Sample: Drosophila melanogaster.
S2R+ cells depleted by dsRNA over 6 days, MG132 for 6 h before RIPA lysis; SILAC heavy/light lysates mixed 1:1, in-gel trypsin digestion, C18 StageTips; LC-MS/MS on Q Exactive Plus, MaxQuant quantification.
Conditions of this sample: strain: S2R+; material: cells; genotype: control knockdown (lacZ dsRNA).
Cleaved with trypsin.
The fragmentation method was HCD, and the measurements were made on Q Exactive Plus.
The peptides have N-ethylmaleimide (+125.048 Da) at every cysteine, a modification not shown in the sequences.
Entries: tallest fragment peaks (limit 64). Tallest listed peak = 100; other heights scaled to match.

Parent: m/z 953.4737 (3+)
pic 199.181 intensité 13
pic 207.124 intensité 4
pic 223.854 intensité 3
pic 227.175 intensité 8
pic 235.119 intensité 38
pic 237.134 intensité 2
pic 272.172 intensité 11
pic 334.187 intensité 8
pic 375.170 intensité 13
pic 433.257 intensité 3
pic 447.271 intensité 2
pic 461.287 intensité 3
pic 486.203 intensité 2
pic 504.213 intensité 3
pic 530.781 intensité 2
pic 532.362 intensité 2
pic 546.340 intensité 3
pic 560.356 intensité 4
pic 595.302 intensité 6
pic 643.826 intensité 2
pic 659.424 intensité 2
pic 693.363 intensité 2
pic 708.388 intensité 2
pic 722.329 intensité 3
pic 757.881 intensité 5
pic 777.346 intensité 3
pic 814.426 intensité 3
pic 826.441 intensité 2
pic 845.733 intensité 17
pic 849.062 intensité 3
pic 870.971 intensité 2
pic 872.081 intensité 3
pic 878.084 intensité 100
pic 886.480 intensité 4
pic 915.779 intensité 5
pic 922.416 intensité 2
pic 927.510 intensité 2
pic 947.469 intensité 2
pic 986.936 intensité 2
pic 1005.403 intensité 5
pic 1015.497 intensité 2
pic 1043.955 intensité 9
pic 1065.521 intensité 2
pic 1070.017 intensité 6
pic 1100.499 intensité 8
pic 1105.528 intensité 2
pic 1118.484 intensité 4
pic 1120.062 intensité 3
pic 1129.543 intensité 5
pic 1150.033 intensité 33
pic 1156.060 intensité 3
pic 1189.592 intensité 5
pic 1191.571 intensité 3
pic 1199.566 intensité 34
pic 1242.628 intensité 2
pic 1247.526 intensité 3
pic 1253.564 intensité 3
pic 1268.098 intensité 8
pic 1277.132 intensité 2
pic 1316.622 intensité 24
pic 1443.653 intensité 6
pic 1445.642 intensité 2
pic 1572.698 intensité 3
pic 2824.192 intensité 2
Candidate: ILPHVVLNERDEPVELCSSVECK (confidence 0.99)
Modifications: only the fixed ones
Molecular formula: C124H200N32O41S2
Calculated mass: 2857.3990 Da
Share of listed intensity explained: 83%
Bonds covered: 17 of 22
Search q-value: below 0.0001
Protein match: Protein clueless (clu, A1ZAB5)
Residues: 619-641
Species: Drosophila melanogaster
Residues whose order the peaks leave open: R10-D11, P13-V14, S18-V20, C22-K23
Ion assignments:
199.181  a2
207.124  internal PH-CO
227.175  b2
235.119  internal PH
237.134  internal HV
334.187  internal PHV
375.170  y2
433.257  internal PHVV
447.271  internal LPHV
461.287  b4
486.203  y3-H2O
504.213  y3
532.362  a5
546.340  internal PHVVL
560.356  b5
659.424  b6
708.388  b12^2+
722.329  y11^2+
777.346  y6
845.733  y20^3+
870.971  b15^2+
878.084  y21^3+
915.779  y22^3+
922.416  y14^2+
927.510  b16^2+
947.469  parent-H2O^3+
986.936  y15^2+
1005.403  y7
1043.955  y16^2+
1100.499  y17^2+
1118.484  y8
1120.062  b19-NH3^2+
1150.033  y18^2+
1199.566  y19^2+
1242.628  b21^2+
1247.526  y9
1268.098  y20^2+
1316.622  y21^2+
1443.653  y11
1572.698  y12